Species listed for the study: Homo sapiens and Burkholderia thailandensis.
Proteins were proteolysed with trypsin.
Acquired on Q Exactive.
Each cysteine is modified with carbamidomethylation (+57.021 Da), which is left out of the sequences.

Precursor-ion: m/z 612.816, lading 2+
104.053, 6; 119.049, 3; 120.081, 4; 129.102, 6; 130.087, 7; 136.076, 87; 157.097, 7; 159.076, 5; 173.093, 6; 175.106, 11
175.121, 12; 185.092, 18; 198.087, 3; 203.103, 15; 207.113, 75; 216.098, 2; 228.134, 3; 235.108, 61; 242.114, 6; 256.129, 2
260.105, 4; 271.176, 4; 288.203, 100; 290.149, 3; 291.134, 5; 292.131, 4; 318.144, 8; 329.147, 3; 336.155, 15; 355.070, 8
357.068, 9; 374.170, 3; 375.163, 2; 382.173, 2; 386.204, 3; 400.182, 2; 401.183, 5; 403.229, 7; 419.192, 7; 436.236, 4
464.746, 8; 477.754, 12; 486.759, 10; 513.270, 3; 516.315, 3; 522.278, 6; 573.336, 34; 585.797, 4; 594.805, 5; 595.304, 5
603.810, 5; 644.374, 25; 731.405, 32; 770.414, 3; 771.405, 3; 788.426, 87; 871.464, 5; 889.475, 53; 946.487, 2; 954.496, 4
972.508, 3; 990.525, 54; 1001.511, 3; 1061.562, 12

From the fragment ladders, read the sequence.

From precursor m/z 612.816 and charge 2+, the neutral mass comes to 1223.617 Da.

y series, C-terminal residue first, counted from water plus a proton (19.018):
y1 175.121: +156.103 = R
y2 288.203: +113.082 = L/I
y3 403.229: +115.026 = D
y4 516.315: +113.086 = L/I
y5 573.336: +57.021 = G
y6 644.374: +71.038 = A
y7 731.405: +87.031 = S
y8 788.426: +57.021 = G
y9 889.475: +101.049 = T
y10 990.525: +101.050 = T
y11 1061.562: +71.037 = A
Between the last y ion and the whole peptide (MH+): 163.06 = Y

b ladder, read from the N-terminal end, beginning with a proton (1.007):
b2 235.108: +234.101 = perhaps A + Y, or F + S, or H + P (order unknown)
b3 336.155: +101.047 = T

Record: peptide YATTGSAGLDLR, matched; mass 1223.615 Da, calculated. The steps do not tell L from I, so the letters chosen there are not shown by the ladders.

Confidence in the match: 99%
Fragment matches: 288.203 y2, 788.426 y8, 136.076 immonium Y, 207.113 a2, 235.108 b2, 990.525 y10, 889.475 y9, 573.336 y5, 731.405 y7, 644.374 y6, 185.092 int TT-H2O, 203.103 int TT, 336.155 b3, 175.121 y1, 1061.562 y11, 175.106 int TT-CO, 486.759 y10-H2O++, 318.144 b3-H2O, 419.192 b4-H2O, 403.229 y3, 522.278 y11-H2O++, 173.093 int AT, 871.464 y9-H2O, 159.076 int TG, 603.810 precursor-H2O++, 436.236 y9-H2O++, 271.176 y2-NH3, 771.405 y8-NH3, 516.315 y4, 198.087 int GSA-H2O, 972.508 y10-H2O, 386.204 y3-NH3, 770.414 y8-H2O, 216.098 int GSA